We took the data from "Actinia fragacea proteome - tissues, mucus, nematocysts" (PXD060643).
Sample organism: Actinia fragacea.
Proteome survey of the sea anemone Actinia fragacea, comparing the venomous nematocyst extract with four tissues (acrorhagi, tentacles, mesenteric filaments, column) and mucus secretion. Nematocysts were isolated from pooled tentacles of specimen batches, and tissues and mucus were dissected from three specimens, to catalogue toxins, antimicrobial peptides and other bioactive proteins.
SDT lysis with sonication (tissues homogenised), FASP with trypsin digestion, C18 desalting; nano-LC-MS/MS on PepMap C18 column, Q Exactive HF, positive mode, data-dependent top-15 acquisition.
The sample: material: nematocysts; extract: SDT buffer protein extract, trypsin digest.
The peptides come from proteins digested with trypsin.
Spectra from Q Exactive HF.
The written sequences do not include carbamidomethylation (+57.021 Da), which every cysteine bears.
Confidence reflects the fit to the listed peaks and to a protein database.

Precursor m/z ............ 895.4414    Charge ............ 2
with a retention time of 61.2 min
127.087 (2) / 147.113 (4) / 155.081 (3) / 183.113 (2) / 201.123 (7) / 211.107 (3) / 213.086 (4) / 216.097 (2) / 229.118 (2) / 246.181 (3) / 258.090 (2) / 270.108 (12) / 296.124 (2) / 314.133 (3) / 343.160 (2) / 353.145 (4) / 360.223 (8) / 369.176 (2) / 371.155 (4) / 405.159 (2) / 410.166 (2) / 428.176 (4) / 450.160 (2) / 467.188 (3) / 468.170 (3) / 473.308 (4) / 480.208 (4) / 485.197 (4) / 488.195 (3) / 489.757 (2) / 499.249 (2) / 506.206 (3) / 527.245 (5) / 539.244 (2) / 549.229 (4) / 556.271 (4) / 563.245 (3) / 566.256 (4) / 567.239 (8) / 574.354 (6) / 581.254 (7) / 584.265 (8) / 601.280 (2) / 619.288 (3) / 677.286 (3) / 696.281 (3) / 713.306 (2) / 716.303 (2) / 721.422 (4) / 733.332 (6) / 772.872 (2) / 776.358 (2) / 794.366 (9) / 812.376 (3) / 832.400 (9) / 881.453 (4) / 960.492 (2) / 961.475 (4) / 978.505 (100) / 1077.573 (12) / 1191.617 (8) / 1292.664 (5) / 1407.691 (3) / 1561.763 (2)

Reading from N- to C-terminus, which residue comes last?
Lysine (K)

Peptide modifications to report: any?
No modifications to list.

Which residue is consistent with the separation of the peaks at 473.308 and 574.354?
Taking the difference yields 101.046, in agreement with threonine (T), residue mass 101.048.

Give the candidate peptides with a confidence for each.
EVGPDTNVPCFTLNVK
Confidence: 99%

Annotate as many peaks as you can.
978.505 -> y8, 270.108 -> int. GPD, 1077.573 -> y9, 794.366 -> b8-H2O, 1191.617 -> y10, 360.223 -> y3, 581.254 -> b6-H2O, 201.123 -> a2, 574.354 -> y5, 733.332 -> int. PCFTLN, 527.245 -> int. PDTNV, 1292.664 -> y11, 473.308 -> y4, 213.086 -> int. PD, 371.155 -> int. GPDT, 428.176 -> int. PDTN, 721.422 -> y6, 147.113 -> y1, 961.475 -> y8-NH3, 881.453 -> y7, 480.208 -> b5-H2O, 314.133 -> int. PDT, 812.376 -> b8, 506.206 -> int. PCFT, 619.288 -> int. PCFTL, 1407.691 -> y12, 155.081 -> int. GP, 246.181 -> y2, 211.107 -> b2-H2O, 696.281 -> b7-NH3, 296.124 -> int. PDT-H2O, 960.492 -> y8-H2O, 229.118 -> b2, 1561.763 -> y14, 405.159 -> int. PCF, 713.306 -> b7, 127.087 -> int. GP-CO, 258.090 -> int. PC, 489.757 -> y8 2+, 216.097 -> int. TN, 369.176 -> int. VGPD, 772.872 -> y14-NH3 2+